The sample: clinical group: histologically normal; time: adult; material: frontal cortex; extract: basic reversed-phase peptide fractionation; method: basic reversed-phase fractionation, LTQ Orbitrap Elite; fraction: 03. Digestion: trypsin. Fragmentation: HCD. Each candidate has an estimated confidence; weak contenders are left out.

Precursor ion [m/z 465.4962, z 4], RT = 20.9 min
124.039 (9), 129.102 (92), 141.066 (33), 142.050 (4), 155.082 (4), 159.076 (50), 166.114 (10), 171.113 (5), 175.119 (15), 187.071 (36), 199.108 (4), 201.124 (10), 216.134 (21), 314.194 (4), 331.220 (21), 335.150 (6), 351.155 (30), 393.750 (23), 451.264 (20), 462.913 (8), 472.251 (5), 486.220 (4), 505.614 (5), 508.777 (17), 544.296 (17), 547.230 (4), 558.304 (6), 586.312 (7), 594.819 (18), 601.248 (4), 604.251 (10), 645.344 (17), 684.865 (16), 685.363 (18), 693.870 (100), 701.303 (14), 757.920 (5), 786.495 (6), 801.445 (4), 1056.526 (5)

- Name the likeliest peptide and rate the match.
  GEASKPTTADN[Deamidated]KVIDRR
ID confidence: confident
Competing matches: none found

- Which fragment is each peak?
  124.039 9 none
129.102 92 none
141.066 33 none
142.050 4 none
155.082 4 none
159.076 50 a2+
166.114 10 y2++
171.113 5 internal PT-CO
175.119 15 y1+
187.071 36 b2+
199.108 4 internal PT
201.124 10 none
216.134 21 internal SK
314.194 4 y2-NH3+
331.220 21 y2+
335.150 6 none
351.155 30 none
393.750 23 y6++
451.264 20 y7++
462.913 8 y12+++
472.251 5 none
486.220 4 internal PTTAD
505.614 5 y13+++
508.777 17 y8++
544.296 17 y9++
547.230 4 none
558.304 6 y15+++
586.312 7 y10-NH3++
594.819 18 y10++
601.248 4 internal PTTADN[Deamidated]
604.251 10 none
645.344 17 y11++
684.865 16 y12-H2O++
685.363 18 y12-NH3++
693.870 100 y12++
701.303 14 none
757.920 5 y13++
786.495 6 y6+
801.445 4 none
1056.526 5 none

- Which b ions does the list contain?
  b2.

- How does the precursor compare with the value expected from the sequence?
  The theoretical value, m/z 465.4959, yields a relative error of +0.7 ppm.